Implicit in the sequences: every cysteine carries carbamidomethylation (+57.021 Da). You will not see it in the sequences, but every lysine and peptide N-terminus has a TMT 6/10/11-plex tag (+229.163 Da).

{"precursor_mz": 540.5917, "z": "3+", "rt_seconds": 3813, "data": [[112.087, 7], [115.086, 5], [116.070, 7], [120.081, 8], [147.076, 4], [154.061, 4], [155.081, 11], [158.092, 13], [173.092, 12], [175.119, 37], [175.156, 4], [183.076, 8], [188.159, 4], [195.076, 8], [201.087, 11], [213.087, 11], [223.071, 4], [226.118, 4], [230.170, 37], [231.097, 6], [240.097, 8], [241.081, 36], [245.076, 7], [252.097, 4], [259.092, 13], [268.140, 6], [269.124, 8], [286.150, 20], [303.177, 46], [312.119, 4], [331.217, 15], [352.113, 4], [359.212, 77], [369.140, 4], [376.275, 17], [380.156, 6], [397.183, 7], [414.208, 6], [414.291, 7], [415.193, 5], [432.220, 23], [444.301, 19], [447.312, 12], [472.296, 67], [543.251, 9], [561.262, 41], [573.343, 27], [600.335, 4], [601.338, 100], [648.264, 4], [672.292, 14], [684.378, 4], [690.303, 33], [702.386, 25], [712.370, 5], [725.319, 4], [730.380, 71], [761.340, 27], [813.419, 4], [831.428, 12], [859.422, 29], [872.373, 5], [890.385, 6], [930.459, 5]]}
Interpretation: ELEEEAEEEQR
Assignment confidence: very strong
Not ruled out: none found
Modified residues: only the fixed ones
Theoretical neutral mass: 1618.7525 Da
Precursor error: +0.5 ppm
Backbone bonds with an ion: 10 of 10
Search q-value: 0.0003
Source protein: Phosducin-like protein 3 (PDCL3, Q9H2J4)
Residues: 28-38
Precursor neutral mass: 1618.753 Da
Order not fixed by the main ion series: none
Interpreted peaks:
112.087: imm R-NH3
158.092: y1-NH3
173.092: int EA-CO
175.119: y1
183.076: int EA-H2O
201.087: int EA
230.170: intact tag
231.097: int EE-CO
241.081: int EE-H2O
259.092: int EE
286.150: y2-NH3
303.177: y2
331.217: a1
359.212: b1
414.208: y3-H2O
415.193: y3-NH3
432.220: y3
444.301: a2
472.296: b2
543.251: y4-H2O
561.262: y4
573.343: a3
601.338: b3
672.292: y5-H2O
690.303: y5
702.386: a4
712.370: b4-H2O
730.380: b4
761.340: y6
831.428: a5
859.422: b5
872.373: y7-H2O
890.385: y7
930.459: b6

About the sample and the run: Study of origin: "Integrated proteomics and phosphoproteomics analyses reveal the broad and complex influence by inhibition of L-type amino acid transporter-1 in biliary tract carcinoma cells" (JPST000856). Organism: Homo sapiens. Conditions of this sample: strain: KKU-213; material: biliary tract cancer cells; extract: whole proteome. Cleaved with trypsin. The instrument used was Q Exactive.